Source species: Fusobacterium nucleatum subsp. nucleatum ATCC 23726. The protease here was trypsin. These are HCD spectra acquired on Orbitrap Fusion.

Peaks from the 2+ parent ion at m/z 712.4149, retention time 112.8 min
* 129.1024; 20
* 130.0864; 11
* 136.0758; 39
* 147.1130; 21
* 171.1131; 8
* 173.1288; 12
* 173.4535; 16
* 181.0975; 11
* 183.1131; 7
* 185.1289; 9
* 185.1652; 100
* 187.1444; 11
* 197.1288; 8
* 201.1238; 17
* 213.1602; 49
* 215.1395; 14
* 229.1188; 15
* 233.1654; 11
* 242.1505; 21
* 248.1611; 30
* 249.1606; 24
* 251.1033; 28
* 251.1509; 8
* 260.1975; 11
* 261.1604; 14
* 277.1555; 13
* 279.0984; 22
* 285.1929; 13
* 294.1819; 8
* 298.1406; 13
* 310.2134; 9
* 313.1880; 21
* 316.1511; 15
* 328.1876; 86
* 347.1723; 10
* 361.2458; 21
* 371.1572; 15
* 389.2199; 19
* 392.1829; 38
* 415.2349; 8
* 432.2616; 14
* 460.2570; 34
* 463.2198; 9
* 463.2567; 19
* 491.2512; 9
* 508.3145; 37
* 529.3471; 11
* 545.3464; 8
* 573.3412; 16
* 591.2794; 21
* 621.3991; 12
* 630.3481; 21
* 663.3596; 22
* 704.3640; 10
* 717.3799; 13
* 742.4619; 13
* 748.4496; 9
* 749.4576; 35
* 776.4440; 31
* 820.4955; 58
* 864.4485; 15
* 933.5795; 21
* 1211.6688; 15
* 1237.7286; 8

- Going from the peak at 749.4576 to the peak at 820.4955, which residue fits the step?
  It works out to 71.0379, which fits alanine (A) (residue mass 71.0371).

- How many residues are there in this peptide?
  13 amino acid residues.

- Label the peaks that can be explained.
  - 185.1652: a2
- 328.1876: b3
- 820.4955: y8
- 213.1602: b2
- 136.0758: imm(Y)
- 392.1829: internal-LDY
- 508.3145: y4
- 749.4576: y7
- 248.1611: y2
- 251.1033: internal-DY-28
- 249.1606: internal-YI-28
- 279.0984: internal-DY
- 933.5795: y9
- 147.1130: y1
- 313.1880: internal-IAGA
- 361.2458: y3
- 242.1505: internal-IAG
- 129.1024: y1-18
- 389.2199: internal-GAIF
- 463.2567: a4
- 201.1238: internal-LD-28
- 229.1188: internal-LD
- 1211.6688: y11
- 215.1395: internal-IT
- 261.1604: internal-IF
- 277.1555: internal-YI
- 621.3991: y5
- 187.1444: internal-IT-28
- 130.0864: y1-17
- 233.1654: internal-IF-28
- 491.2512: b4
- 463.2198: internal-DYIA
- 185.1289: internal-IA
- 197.1288: internal-IT-18

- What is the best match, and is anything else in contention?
  VLDYIAGAIFITK - 0.99
Further peaks fit a co-eluting peptide: HLAQGVGIPTLAIFSPSADLK, charge 3, m/z 712.40; its peaks: b2 251.1509, y2 260.1975, y6 630.3481, b7 663.3596, y7 717.3799, b8 776.4440, y8 864.4485